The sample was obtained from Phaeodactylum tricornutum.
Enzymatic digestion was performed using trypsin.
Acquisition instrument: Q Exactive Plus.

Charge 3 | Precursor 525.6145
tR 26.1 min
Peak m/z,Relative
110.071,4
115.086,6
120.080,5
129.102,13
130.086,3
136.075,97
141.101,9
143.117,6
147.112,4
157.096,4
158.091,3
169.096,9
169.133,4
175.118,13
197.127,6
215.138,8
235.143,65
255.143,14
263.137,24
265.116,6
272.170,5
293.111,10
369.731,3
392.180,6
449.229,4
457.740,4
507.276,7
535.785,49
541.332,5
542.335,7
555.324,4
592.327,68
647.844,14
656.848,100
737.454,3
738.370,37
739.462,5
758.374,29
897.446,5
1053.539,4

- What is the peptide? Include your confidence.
  VYELGVRPGSSASPR
Confidence: 99%
Not ruled out: nothing close

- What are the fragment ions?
  175.118 -> y1, 272.170 -> y2, 758.374 -> y8, 457.740 -> y9^2, 507.276 -> y10^2, 535.785 -> y11^2, 592.327 -> y12^2, 656.848 -> y13^2, 263.137 -> b2, 392.180 -> b3, 158.091 -> y1-NH3, 255.143 -> y2-NH3, 897.446 -> y9-NH3, 449.229 -> y9-NH3^2, 1053.539 -> y11-NH3, 647.844 -> y13-H2O^2, 235.143 -> a2, 129.102 -> int. GV-CO, 157.096 -> int. GV, 265.116 -> int. YE-CO, 293.111 -> int. YE, 136.075 -> immonium Y